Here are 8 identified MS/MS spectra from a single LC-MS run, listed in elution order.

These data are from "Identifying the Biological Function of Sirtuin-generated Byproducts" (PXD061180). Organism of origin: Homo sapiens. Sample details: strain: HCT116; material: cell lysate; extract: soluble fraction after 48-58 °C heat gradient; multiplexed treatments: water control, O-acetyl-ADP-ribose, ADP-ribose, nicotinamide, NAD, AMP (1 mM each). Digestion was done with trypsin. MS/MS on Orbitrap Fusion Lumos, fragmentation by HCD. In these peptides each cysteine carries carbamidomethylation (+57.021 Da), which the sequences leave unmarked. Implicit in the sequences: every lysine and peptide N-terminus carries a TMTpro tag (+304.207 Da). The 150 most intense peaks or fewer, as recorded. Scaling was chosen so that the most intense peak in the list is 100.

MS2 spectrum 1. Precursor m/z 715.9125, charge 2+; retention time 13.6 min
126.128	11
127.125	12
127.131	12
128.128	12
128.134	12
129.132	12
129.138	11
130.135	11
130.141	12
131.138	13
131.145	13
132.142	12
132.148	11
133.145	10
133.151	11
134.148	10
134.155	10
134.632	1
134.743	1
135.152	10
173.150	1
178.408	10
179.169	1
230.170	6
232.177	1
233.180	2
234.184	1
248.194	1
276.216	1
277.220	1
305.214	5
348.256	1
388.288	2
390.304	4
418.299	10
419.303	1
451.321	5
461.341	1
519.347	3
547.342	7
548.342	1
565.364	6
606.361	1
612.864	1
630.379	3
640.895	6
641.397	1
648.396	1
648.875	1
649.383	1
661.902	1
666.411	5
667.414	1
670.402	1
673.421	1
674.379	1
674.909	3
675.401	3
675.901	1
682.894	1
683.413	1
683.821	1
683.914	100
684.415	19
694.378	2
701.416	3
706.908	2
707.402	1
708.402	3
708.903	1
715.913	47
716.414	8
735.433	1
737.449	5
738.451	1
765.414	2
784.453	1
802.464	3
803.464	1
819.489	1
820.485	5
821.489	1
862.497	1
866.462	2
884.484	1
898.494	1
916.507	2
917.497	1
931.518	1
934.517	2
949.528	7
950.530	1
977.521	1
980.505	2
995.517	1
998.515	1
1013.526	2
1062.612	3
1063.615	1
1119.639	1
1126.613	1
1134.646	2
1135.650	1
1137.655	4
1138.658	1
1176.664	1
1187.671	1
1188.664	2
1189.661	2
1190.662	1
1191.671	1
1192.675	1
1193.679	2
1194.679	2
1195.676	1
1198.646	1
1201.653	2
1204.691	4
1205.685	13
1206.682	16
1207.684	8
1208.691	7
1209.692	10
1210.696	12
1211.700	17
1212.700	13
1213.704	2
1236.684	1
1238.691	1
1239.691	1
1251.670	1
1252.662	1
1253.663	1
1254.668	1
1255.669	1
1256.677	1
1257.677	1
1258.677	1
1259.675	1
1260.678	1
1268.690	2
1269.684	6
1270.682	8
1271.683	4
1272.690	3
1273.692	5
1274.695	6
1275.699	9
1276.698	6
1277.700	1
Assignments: 451.321 -> y1+, 565.364 -> y2+, 666.411 -> y3+, 737.449 -> y4+, 884.484 -> y5+, 1013.526 -> y6+, 418.299 -> b1+, 547.342 -> b2+, 694.378 -> b3+, 765.414 -> b4+, 866.462 -> b5+, 980.505 -> b6+, 648.396 -> y3-H2O+, 649.383 -> y3-NH3+, 820.485 -> y5-CH4SO+, 949.528 -> y6-CH4SO+, 995.517 -> y6-H2O+, 630.379 -> b3-CH4SO+, 701.416 -> b4-CH4SO+, 802.464 -> b5-CH4SO+, 916.507 -> b6-CH4SO+, 390.304 -> a1+, 519.347 -> a2+, 683.914 -> precursor-CH4SO++, 706.908 -> precursor-H2O++, 715.913 -> precursor++, 305.214 -> whole tag, 126.128 -> tag reporter, 127.125 -> tag reporter, 127.131 -> tag reporter, 128.128 -> tag reporter, 128.134 -> tag reporter, 129.132 -> tag reporter, 129.138 -> tag reporter, 130.135 -> tag reporter, 130.141 -> tag reporter, 131.138 -> tag reporter, 131.145 -> tag reporter, 132.142 -> tag reporter, 132.148 -> tag reporter, 133.145 -> tag reporter, 133.151 -> tag reporter, 134.148 -> tag reporter, 134.155 -> tag reporter, 135.152 -> tag reporter, 419.303 -> b1+ 13C, 548.342 -> b2+ 13C, 667.414 -> y3+ 13C, 684.415 -> precursor-CH4SO++ 13C, 716.414 -> precursor++ 13C, 738.451 -> y4+ 13C, 803.464 -> b5-CH4SO+ 13C, 821.489 -> y5-CH4SO+ 13C, 950.530 -> y6-CH4SO+ 13C
Candidate sequences: {"LEM(ox)ATNK": "very strong, 99%"}

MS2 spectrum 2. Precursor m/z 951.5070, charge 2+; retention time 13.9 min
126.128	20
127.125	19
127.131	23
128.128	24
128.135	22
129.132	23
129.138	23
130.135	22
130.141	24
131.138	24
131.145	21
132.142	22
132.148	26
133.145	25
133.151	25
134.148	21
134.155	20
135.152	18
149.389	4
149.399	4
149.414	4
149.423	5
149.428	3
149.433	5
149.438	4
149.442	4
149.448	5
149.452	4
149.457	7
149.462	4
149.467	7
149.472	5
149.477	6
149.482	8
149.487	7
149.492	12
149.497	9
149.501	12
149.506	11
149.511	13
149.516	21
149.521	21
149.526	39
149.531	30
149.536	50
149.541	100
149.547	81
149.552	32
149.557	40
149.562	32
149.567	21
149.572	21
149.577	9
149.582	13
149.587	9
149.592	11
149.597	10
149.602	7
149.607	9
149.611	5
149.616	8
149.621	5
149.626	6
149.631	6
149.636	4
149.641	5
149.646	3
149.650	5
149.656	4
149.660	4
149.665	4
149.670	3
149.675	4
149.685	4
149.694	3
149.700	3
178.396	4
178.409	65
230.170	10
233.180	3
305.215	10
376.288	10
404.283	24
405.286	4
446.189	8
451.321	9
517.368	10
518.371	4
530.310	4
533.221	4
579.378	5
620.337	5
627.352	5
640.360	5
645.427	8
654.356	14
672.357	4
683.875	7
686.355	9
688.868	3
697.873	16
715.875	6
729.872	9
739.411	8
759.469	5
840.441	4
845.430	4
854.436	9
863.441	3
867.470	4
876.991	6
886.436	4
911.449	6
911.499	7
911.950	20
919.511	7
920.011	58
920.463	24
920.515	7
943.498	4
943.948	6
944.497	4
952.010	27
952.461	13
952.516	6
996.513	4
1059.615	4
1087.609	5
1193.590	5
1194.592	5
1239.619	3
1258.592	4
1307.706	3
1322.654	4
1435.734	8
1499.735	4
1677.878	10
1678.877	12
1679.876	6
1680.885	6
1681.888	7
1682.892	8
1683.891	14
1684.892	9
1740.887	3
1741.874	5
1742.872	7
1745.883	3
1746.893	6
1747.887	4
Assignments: 451.321 -> y1+, 579.378 -> y2+, 739.411 -> y3+, 867.470 -> y4+, 996.513 -> y5+, 404.283 -> b1+, 517.368 -> b2+, 645.427 -> b3+, 759.469 -> b4+, 1193.590 -> y7-CH4SO+, 376.288 -> a1+, 919.511 -> precursor-CH4SO++, 305.215 -> whole tag, 126.128 -> tag reporter, 127.125 -> tag reporter, 127.131 -> tag reporter, 128.128 -> tag reporter, 128.135 -> tag reporter, 129.132 -> tag reporter, 129.138 -> tag reporter, 130.135 -> tag reporter, 130.141 -> tag reporter, 131.138 -> tag reporter, 131.145 -> tag reporter, 132.142 -> tag reporter, 132.148 -> tag reporter, 133.145 -> tag reporter, 133.151 -> tag reporter, 134.148 -> tag reporter, 134.155 -> tag reporter, 135.152 -> tag reporter, 405.286 -> b1+ 13C, 518.371 -> b2+ 13C, 1194.592 -> y7-CH4SO+ 13C
Candidate sequences: {"VLQNM(ox)EQCQK": "strong, 90%"}

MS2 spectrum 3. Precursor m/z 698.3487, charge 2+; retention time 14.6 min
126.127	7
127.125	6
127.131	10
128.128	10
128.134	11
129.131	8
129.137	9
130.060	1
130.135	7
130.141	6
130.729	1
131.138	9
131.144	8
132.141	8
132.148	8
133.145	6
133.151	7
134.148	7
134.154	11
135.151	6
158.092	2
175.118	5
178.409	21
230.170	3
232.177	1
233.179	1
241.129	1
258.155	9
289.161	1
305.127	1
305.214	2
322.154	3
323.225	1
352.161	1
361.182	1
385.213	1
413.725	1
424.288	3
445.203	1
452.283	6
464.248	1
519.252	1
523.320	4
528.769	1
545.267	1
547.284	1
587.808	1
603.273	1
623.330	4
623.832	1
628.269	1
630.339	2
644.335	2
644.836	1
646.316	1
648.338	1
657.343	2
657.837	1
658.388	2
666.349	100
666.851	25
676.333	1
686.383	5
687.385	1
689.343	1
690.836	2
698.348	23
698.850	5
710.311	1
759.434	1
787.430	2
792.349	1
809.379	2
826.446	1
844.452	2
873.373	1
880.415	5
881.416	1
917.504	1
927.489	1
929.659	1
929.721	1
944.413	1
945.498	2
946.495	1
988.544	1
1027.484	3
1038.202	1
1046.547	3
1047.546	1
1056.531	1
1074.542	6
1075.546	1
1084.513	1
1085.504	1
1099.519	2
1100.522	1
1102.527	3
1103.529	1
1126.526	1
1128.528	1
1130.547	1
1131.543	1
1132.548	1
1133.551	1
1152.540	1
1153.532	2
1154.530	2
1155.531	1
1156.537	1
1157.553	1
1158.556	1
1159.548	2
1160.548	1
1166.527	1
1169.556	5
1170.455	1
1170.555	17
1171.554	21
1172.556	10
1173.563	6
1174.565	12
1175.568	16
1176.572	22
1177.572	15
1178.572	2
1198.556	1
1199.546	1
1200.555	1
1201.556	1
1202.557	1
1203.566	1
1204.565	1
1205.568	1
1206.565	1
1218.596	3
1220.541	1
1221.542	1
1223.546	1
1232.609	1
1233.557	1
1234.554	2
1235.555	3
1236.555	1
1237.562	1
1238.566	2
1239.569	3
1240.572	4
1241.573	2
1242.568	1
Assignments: 175.118 -> y1+, 322.154 -> y2+, 710.311 -> y6+, 873.373 -> y7+, 944.413 -> y8+, 452.283 -> b1+, 523.320 -> b2+, 686.383 -> b3+, 787.430 -> b4+, 844.452 -> b5+, 945.498 -> b6+, 1074.542 -> b7+, 158.092 -> y1-NH3+, 258.155 -> y2-CH4SO+, 305.127 -> y2-NH3+, 545.267 -> y5-CH4SO+, 646.316 -> y6-CH4SO+, 809.379 -> y7-CH4SO+, 880.415 -> y8-CH4SO+, 826.446 -> b5-H2O+, 927.489 -> b6-H2O+, 1056.531 -> b7-H2O+, 1203.566 -> b8-H2O+, 424.288 -> a1+, 658.388 -> a3+, 759.434 -> a4+, 917.504 -> a6+, 1046.547 -> a7+, 666.349 -> precursor-CH4SO++, 689.343 -> precursor-H2O++, 698.348 -> precursor++, 305.214 -> whole tag, 126.127 -> tag reporter, 127.125 -> tag reporter, 127.131 -> tag reporter, 128.128 -> tag reporter, 128.134 -> tag reporter, 129.131 -> tag reporter, 129.137 -> tag reporter, 130.135 -> tag reporter, 130.141 -> tag reporter, 131.138 -> tag reporter, 131.144 -> tag reporter, 132.141 -> tag reporter, 132.148 -> tag reporter, 133.145 -> tag reporter, 133.151 -> tag reporter, 134.148 -> tag reporter, 134.154 -> tag reporter, 135.151 -> tag reporter, 666.851 -> precursor-CH4SO++ 13C, 687.385 -> b3+ 13C, 698.850 -> precursor++ 13C, 881.416 -> y8-CH4SO+ 13C, 946.495 -> b6+ 13C, 1047.546 -> a7+ 13C, 1075.546 -> b7+ 13C, 1204.565 -> b8-H2O+ 13C, 1205.568 -> b8-H2O+ 13C2, 1206.565 -> b8-H2O+ 13C3
Candidate sequences: {"FAYTGTEM(ox)R": "strong, 90%"}

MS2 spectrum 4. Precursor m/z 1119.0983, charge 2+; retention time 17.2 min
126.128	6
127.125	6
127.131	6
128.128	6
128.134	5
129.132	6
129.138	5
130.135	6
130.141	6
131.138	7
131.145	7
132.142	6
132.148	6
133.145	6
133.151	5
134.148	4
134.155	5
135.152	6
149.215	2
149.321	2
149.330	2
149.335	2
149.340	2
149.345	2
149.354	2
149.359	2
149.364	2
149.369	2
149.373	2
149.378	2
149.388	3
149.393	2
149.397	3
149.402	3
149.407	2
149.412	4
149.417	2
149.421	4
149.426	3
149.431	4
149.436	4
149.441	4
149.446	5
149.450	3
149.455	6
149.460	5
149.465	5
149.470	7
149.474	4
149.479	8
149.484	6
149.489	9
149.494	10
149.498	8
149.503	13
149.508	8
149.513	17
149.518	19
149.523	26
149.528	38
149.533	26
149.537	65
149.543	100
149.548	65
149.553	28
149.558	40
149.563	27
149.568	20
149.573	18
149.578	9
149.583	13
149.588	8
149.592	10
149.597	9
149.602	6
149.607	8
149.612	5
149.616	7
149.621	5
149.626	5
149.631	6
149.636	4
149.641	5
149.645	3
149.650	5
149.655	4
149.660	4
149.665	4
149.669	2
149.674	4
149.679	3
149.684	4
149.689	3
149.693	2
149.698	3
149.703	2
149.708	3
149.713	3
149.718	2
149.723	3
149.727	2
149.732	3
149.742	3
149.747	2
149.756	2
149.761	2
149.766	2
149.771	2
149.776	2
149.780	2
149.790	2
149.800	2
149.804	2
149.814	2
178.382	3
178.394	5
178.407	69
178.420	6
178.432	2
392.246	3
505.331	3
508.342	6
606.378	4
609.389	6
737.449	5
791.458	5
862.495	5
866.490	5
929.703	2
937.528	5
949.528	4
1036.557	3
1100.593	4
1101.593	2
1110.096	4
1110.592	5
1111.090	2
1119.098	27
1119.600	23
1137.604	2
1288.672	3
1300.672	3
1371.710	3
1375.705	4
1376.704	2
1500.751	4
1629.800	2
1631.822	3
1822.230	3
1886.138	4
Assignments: 508.342 -> y2+, 609.389 -> y3+, 737.449 -> y4+, 866.490 -> y5+, 937.528 -> y6+, 1100.593 -> y7+, 1288.672 -> y9+, 1375.705 -> y10+, 1631.822 -> y13+, 392.246 -> b1+, 505.331 -> b2+, 606.378 -> b3+, 791.458 -> b5+, 862.495 -> b6+, 949.528 -> b7+, 1036.557 -> b8+, 1137.604 -> b9+, 1300.672 -> b10+, 1371.710 -> b11+, 1500.751 -> b12+, 1110.096 -> precursor-H2O++, 1119.098 -> precursor++, 126.128 -> tag reporter, 127.125 -> tag reporter, 127.131 -> tag reporter, 128.128 -> tag reporter, 128.134 -> tag reporter, 129.132 -> tag reporter, 129.138 -> tag reporter, 130.135 -> tag reporter, 130.141 -> tag reporter, 131.138 -> tag reporter, 131.145 -> tag reporter, 132.142 -> tag reporter, 132.148 -> tag reporter, 133.145 -> tag reporter, 133.151 -> tag reporter, 134.148 -> tag reporter, 134.155 -> tag reporter, 135.152 -> tag reporter, 1101.593 -> y7+ 13C, 1110.592 -> precursor-H2O++ 13C, 1111.090 -> precursor-H2O++ 13C2, 1119.600 -> precursor++ 13C, 1376.704 -> y10+ 13C
Candidate sequences: {"SLTGQASSTYAEQTGK": "strong, 90%"}

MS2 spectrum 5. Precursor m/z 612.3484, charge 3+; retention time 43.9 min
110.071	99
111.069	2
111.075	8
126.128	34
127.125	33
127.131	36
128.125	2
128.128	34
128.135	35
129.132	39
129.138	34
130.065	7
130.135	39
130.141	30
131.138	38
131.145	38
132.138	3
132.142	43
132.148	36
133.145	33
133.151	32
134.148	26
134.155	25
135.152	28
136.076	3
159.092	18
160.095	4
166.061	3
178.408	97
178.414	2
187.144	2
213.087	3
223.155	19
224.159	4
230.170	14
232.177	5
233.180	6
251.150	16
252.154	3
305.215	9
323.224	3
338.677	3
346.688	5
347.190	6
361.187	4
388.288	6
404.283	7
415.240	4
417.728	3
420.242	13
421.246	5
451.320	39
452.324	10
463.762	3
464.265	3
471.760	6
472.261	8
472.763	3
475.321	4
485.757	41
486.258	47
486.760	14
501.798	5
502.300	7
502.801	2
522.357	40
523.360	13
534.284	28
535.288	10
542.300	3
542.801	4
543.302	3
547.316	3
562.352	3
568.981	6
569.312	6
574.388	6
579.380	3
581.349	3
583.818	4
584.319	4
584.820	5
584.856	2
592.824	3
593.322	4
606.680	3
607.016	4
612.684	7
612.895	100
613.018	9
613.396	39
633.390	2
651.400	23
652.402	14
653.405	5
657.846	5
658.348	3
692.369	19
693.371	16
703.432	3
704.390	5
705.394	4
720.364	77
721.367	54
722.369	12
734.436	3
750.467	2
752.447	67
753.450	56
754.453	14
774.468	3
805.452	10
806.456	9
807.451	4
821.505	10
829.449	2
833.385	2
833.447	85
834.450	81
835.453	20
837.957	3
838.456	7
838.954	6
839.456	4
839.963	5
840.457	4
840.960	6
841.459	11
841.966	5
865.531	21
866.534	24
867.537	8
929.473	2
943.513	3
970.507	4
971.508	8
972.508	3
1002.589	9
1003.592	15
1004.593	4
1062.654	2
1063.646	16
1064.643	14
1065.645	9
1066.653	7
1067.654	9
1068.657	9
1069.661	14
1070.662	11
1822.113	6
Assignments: 451.320 -> y1+, 522.357 -> y2+, 651.400 -> y3+, 752.447 -> y4+, 865.531 -> y5+, 1002.589 -> y6+, 501.798 -> y6++, 420.242 -> b1+, 534.284 -> b2+, 720.364 -> b3+, 833.447 -> b4+, 970.507 -> b5+, 485.757 -> b5++, 542.300 -> b6++, 592.824 -> b7++, 633.390 -> y3-H2O+, 734.436 -> y4-H2O+, 583.818 -> b7-H2O++, 692.369 -> a3+, 805.452 -> a4+, 223.155 -> IH-CO internal, 251.150 -> IH internal, 110.071 -> immonium H, 159.092 -> immonium W, 305.215 -> whole tag, 126.128 -> tag reporter, 127.125 -> tag reporter, 127.131 -> tag reporter, 128.125 -> tag reporter, 128.128 -> tag reporter, 128.135 -> tag reporter, 129.132 -> tag reporter, 129.138 -> tag reporter, 130.135 -> tag reporter, 130.141 -> tag reporter, 131.138 -> tag reporter, 131.145 -> tag reporter, 132.138 -> tag reporter, 132.142 -> tag reporter, 132.148 -> tag reporter, 133.145 -> tag reporter, 133.151 -> tag reporter, 134.148 -> tag reporter, 134.155 -> tag reporter, 135.152 -> tag reporter, 111.075 -> immonium H 13C, 160.095 -> immonium W 13C, 224.159 -> IH-CO internal 13C, 252.154 -> IH internal 13C, 421.246 -> b1+ 13C, 452.324 -> y1+ 13C, 486.258 -> b5++ 13C, 486.760 -> b5++ 13C2, 523.360 -> y2+ 13C, 535.288 -> b2+ 13C, 584.319 -> b7-H2O++ 13C, 584.820 -> b7-H2O++ 13C2, 593.322 -> b7++ 13C, 652.402 -> y3+ 13C, 653.405 -> y3+ 13C2, 693.371 -> a3+ 13C, 721.367 -> b3+ 13C, 722.369 -> b3+ 13C2, 753.450 -> y4+ 13C, 754.453 -> y4+ 13C2, 806.456 -> a4+ 13C, 834.450 -> b4+ 13C, 835.453 -> b4+ 13C2, 866.534 -> y5+ 13C, 867.537 -> y5+ 13C2
Candidate sequences: {"DNWIHITEAK": "very strong, 99%"}

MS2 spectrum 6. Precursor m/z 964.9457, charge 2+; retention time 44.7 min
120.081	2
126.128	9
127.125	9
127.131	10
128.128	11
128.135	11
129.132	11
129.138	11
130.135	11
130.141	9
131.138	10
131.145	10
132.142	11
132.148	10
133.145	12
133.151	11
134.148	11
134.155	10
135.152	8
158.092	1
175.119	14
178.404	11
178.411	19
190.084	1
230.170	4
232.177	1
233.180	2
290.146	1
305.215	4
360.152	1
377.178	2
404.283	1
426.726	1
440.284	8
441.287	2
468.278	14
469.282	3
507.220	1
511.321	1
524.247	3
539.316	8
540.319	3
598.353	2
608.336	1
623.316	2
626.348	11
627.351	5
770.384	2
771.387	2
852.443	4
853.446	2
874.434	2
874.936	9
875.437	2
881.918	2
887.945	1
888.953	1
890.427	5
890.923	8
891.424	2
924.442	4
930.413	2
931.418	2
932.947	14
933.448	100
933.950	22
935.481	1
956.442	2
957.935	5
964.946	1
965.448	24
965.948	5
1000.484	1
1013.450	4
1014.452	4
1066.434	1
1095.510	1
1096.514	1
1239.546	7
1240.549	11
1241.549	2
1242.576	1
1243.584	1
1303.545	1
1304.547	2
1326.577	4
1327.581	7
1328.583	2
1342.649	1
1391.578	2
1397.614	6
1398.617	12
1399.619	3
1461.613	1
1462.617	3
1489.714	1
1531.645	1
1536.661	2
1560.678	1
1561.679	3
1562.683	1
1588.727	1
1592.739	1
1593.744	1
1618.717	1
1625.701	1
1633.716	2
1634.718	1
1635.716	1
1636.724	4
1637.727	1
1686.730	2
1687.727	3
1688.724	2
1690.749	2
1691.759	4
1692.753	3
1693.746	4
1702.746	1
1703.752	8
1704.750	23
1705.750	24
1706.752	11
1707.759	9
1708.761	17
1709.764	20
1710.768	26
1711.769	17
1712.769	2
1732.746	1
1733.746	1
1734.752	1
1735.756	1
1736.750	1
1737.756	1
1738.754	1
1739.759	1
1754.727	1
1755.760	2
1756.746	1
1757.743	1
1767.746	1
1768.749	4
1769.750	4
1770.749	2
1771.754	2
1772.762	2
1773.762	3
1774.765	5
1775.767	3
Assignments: 175.119 -> y1+, 290.146 -> y2+, 377.178 -> y3+, 524.247 -> y4+, 623.316 -> y5+, 770.384 -> y6+, 930.413 -> y7+, 1303.545 -> y10+, 1461.613 -> y12+, 468.278 -> b1+, 539.316 -> b2+, 626.348 -> b3+, 852.443 -> b5+, 158.092 -> y1-NH3+, 360.152 -> y3-NH3+, 507.220 -> y4-NH3+, 1013.450 -> y8-CH4SO+, 1239.546 -> y10-CH4SO+, 1326.577 -> y11-CH4SO+, 1397.614 -> y12-CH4SO+, 608.336 -> b3-H2O+, 935.481 -> b6-CH4SO+, 1095.510 -> b7-CH4SO+, 1242.576 -> b8-CH4SO+, 440.284 -> a1+, 511.321 -> a2+, 598.353 -> a3+, 932.947 -> precursor-CH4SO++, 956.442 -> precursor-NH3++, 964.946 -> precursor++, 120.081 -> immonium F, 305.215 -> whole tag, 126.128 -> tag reporter, 127.125 -> tag reporter, 127.131 -> tag reporter, 128.128 -> tag reporter, 128.135 -> tag reporter, 129.132 -> tag reporter, 129.138 -> tag reporter, 130.135 -> tag reporter, 130.141 -> tag reporter, 131.138 -> tag reporter, 131.145 -> tag reporter, 132.142 -> tag reporter, 132.148 -> tag reporter, 133.145 -> tag reporter, 133.151 -> tag reporter, 134.148 -> tag reporter, 134.155 -> tag reporter, 135.152 -> tag reporter, 441.287 -> a1+ 13C, 469.282 -> b1+ 13C, 540.319 -> b2+ 13C, 627.351 -> b3+ 13C, 853.446 -> b5+ 13C, 931.418 -> y7+ 13C, 1014.452 -> y8-CH4SO+ 13C, 1096.514 -> b7-CH4SO+ 13C, 1243.584 -> b8-CH4SO+ 13C
Candidate sequences: {"YASPEM(ox)CFVFSDR": "very strong, 99%"}

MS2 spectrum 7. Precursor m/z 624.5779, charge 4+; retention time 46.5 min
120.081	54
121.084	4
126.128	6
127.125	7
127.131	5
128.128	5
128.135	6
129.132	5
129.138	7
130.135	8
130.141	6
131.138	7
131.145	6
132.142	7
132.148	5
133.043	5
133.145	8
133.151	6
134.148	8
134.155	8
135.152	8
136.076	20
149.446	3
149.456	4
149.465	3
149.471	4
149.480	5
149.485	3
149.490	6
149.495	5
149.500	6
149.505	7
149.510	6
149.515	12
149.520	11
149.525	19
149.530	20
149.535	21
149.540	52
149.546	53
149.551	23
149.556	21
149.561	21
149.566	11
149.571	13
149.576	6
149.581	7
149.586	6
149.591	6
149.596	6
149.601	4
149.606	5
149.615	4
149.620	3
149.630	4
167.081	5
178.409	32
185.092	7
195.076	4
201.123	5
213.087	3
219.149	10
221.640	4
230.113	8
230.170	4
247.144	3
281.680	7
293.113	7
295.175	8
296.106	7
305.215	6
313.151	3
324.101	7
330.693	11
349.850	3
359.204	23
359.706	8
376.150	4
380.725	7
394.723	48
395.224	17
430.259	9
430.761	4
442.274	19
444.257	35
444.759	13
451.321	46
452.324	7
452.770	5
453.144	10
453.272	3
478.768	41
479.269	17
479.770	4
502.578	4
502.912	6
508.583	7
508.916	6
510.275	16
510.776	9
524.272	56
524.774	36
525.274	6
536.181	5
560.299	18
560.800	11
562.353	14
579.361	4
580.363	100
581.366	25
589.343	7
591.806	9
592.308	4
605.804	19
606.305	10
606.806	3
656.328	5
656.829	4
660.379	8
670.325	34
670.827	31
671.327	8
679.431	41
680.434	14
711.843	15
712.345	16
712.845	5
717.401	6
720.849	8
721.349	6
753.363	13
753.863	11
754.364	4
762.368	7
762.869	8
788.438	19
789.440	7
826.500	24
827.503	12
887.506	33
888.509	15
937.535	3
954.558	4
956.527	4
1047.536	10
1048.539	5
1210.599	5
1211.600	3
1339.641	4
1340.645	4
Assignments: 451.321 -> y1+, 580.363 -> y2+, 679.431 -> y3+, 826.500 -> y4+, 954.558 -> y5+, 442.274 -> b1+, 221.640 -> b1++, 589.343 -> b2+, 295.175 -> b2++, 660.379 -> b3+, 330.693 -> b3++, 717.401 -> b4+, 359.204 -> b4++, 788.438 -> b5+, 394.723 -> b5++, 887.506 -> b6+, 444.257 -> b6++, 1047.536 -> b7+, 524.272 -> b7++, 1210.599 -> b8+, 605.804 -> b8++, 1339.641 -> b9+, 670.325 -> b9++, 720.849 -> b10++, 562.353 -> y2-H2O+, 281.680 -> y2-H2O++, 937.535 -> y5-NH3+, 711.843 -> b10-H2O++, 762.368 -> b11-H2O++, 219.149 -> FV-CO internal, 230.113 -> TQ internal, 247.144 -> FV internal, 293.113 -> YE internal, 296.106 -> CY-CO internal, 324.101 -> CY internal, 453.144 -> CYE internal, 120.081 -> immonium F, 133.043 -> immonium C(cam), 136.076 -> immonium Y, 305.215 -> whole tag, 126.128 -> tag reporter, 127.125 -> tag reporter, 127.131 -> tag reporter, 128.128 -> tag reporter, 128.135 -> tag reporter, 129.132 -> tag reporter, 129.138 -> tag reporter, 130.135 -> tag reporter, 130.141 -> tag reporter, 131.138 -> tag reporter, 131.145 -> tag reporter, 132.142 -> tag reporter, 132.148 -> tag reporter, 133.145 -> tag reporter, 133.151 -> tag reporter, 134.148 -> tag reporter, 134.155 -> tag reporter, 135.152 -> tag reporter, 121.084 -> immonium F 13C, 359.706 -> b4++ 13C, 395.224 -> b5++ 13C, 444.759 -> b6++ 13C, 452.324 -> y1+ 13C, 524.774 -> b7++ 13C, 525.274 -> b7++ 13C2, 581.366 -> y2+ 13C, 606.305 -> b8++ 13C, 606.806 -> b8++ 13C2, 670.827 -> b9++ 13C, 671.327 -> b9++ 13C2, 680.434 -> y3+ 13C, 712.345 -> b10-H2O++ 13C, 712.845 -> b10-H2O++ 13C2, 721.349 -> b10++ 13C, 762.869 -> b11-H2O++ 13C, 789.440 -> b5+ 13C, 827.503 -> y4+ 13C, 888.509 -> b6+ 13C, 1048.539 -> b7+ 13C, 1211.600 -> b8+ 13C, 1340.645 -> b9+ 13C
Candidate sequences: {"HFAGAVCYETTQFVEK": "very strong, 99%"}

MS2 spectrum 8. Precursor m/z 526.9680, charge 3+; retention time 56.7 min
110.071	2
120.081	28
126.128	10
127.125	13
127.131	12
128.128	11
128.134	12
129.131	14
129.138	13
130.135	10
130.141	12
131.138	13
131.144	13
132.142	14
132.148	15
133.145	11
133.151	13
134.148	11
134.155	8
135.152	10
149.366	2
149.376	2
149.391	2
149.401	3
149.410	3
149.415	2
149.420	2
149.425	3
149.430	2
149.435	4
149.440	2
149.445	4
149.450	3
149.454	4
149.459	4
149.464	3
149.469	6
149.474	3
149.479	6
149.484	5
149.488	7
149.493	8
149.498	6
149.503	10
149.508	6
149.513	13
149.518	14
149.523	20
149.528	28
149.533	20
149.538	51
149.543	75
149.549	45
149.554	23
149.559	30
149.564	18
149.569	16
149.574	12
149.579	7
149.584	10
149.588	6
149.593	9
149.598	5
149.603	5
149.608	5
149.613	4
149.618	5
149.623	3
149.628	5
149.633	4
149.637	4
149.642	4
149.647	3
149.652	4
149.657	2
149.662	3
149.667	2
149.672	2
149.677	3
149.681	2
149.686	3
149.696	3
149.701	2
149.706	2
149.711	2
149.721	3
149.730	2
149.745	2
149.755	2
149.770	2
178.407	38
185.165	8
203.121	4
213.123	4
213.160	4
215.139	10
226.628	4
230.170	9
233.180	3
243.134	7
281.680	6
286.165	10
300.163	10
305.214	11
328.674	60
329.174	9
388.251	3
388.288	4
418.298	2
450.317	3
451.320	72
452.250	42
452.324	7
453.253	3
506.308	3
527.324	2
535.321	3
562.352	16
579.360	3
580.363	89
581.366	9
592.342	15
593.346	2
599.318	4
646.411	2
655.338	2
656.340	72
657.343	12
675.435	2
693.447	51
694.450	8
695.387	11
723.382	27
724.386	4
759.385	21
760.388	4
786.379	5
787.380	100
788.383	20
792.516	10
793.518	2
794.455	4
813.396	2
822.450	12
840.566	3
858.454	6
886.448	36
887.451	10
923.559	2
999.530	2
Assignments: 451.320 -> y1+, 580.363 -> y2+, 693.447 -> y3+, 792.516 -> y4+, 923.559 -> y5+, 452.250 -> b1+, 599.318 -> b2+, 656.340 -> b3+, 787.380 -> b4+, 886.448 -> b5+, 999.530 -> b6+, 562.352 -> y2-H2O+, 281.680 -> y2-H2O++, 675.435 -> y3-H2O+, 388.251 -> y4-NH3++, 535.321 -> b2-CH4SO+, 592.342 -> b3-CH4SO+, 723.382 -> b4-CH4SO+, 822.450 -> b5-CH4SO+, 759.385 -> a4+, 858.454 -> a5+, 120.081 -> immonium F, 305.214 -> whole tag, 126.128 -> tag reporter, 127.125 -> tag reporter, 127.131 -> tag reporter, 128.128 -> tag reporter, 128.134 -> tag reporter, 129.131 -> tag reporter, 129.138 -> tag reporter, 130.135 -> tag reporter, 130.141 -> tag reporter, 131.138 -> tag reporter, 131.144 -> tag reporter, 132.142 -> tag reporter, 132.148 -> tag reporter, 133.145 -> tag reporter, 133.151 -> tag reporter, 134.148 -> tag reporter, 134.155 -> tag reporter, 135.152 -> tag reporter, 452.324 -> y1+ 13C, 453.253 -> b1+ 13C, 581.366 -> y2+ 13C, 593.346 -> b3-CH4SO+ 13C, 657.343 -> b3+ 13C, 694.450 -> y3+ 13C, 724.386 -> b4-CH4SO+ 13C, 760.388 -> a4+ 13C, 788.383 -> b4+ 13C, 793.518 -> y4+ 13C, 887.451 -> b5+ 13C
Candidate sequences: {"M(ox)FGMVLEK": "very strong, 99%"}